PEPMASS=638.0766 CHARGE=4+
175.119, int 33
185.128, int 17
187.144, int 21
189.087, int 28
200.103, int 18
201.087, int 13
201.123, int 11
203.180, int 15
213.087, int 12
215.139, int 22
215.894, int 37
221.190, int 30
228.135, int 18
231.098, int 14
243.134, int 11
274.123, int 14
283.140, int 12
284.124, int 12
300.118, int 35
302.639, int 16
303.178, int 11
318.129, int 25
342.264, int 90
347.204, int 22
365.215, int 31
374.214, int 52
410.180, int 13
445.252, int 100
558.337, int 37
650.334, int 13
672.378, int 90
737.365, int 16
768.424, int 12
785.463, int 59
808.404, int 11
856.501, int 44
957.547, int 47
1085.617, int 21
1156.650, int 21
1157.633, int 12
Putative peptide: STELSSMTAAAETLAQTALNLAAQR [99%]
Chemical formula: C105H181N31O40S
Theoretical neutral mass: 2548.2803 Da
Error: -1.2 ppm
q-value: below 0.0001
Matched peaks: 175.12 y1; 185.13 LA internal; 187.14 TL-CO internal; 189.09 b2; 200.10 AQ internal; 201.09 AE internal; 201.12 LS internal; 213.09 TE-H2O internal; 215.14 TL internal; 228.14 LN internal; 231.10 TE internal; 243.13 EL internal; 300.12 b3-H2O; 303.18 y2; 318.13 b3; 374.21 y3; 445.25 y4; 558.34 y5; 672.38 y6; 785.46 y7; 856.50 y8; 957.55 y9; 1156.65 y11

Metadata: The origin of the sample is Echinococcus multilocularis. Recorded for this sample: material: metacestode vesicle tissue; method: nanoLC C18, Q Exactive, data-dependent label-free. The sample was digested using trypsin. Precursors were fragmented using HCD.